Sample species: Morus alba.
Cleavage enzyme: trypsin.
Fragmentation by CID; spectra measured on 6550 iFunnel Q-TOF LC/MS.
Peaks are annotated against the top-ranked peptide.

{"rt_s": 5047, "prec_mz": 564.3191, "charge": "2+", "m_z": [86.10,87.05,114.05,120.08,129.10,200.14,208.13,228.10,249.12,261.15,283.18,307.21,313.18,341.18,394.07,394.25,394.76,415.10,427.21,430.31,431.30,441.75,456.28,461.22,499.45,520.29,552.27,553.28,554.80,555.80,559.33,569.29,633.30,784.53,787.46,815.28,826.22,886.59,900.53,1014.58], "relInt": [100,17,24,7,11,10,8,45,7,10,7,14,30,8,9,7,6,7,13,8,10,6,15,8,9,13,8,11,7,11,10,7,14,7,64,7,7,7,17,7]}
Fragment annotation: y4 = 430.31; y5 +E = 559.33; y7 +DI = 787.46; y8 +I = 900.53; y9 +N = 1014.58; b1 +(+42.01)-A = 114.05; b2 +N = 228.10; b3 +I = 341.18; b5 +DI = 569.29; y1-H2O = 129.10; b5-NH3 = 552.27; a3 = 313.18; prec-NH3^2+ = 555.80; Imm-L/I = 86.10
First choice: (+42.01)-ANIDIEGLLK (99%)
PTMs: acetylation on the N-terminus | Cleavages seen: 5 of 9 | From protein: Pyruvate kinase (L484_023055, W9RLI9) | Location: 2-11 | Measured neutral mass: 1126.624 Da | Residues whose order the peaks leave open: D4-I5, G7-K10